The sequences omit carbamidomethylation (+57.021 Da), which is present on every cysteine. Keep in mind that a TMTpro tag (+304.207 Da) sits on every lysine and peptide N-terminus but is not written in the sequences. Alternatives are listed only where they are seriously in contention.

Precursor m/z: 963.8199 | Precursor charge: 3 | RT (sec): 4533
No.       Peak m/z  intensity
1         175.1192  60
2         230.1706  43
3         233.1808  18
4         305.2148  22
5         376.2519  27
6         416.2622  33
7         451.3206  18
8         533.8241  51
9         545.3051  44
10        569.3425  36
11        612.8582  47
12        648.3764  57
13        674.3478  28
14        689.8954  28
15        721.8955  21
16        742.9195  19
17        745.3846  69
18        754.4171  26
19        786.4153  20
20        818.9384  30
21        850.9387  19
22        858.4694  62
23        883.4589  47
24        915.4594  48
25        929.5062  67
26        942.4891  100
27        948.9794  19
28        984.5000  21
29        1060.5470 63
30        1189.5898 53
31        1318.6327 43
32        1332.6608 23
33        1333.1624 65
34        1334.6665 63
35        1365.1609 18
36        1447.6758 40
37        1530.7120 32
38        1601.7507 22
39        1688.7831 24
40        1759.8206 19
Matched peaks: 942.4891 = precursor-CH4SO^3+, 745.3846 = y6, 929.5062 = y8, 1060.5470 = y9, 858.4694 = y7, 175.1192 = y1, 648.3764 = b7^2+, 1189.5898 = y10, 533.8241 = b4^2+, 915.4594 = b11^2+, 612.8582 = b6^2+, 545.3051 = y4, 1318.6327 = y11, 1447.6758 = y12, 569.3425 = b5^2+, 416.2622 = y3, 1530.7120 = y13-CH4SO, 674.3478 = y5, 376.2519 = b1, 1688.7831 = y15-CH4SO, 305.2148 = whole tag, 1601.7507 = y14-CH4SO, 721.8955 = b8^2+, 786.4153 = b9^2+, 850.9387 = b10^2+, 1759.8206 = y16-CH4SO
Possible identities:
* AKEEASAM[+15.9949]EEEMALAEEQLR - 0.99
Mods: oxidation on M8; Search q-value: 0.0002; Species: Homo sapiens; Precursor neutral mass: 2888.438 Da; Residues the ladder does not order: K2-E4, Q18-L19

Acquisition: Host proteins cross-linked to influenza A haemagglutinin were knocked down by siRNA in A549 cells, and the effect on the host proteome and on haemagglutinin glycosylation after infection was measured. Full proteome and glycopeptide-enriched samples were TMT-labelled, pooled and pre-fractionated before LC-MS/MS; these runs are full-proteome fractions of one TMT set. Sample details: organism: Homo sapiens; influenza A virus; strain: A549; material: cells; fraction: F13. The enzyme used for digestion was trypsin. Fragmentation mode: HCD.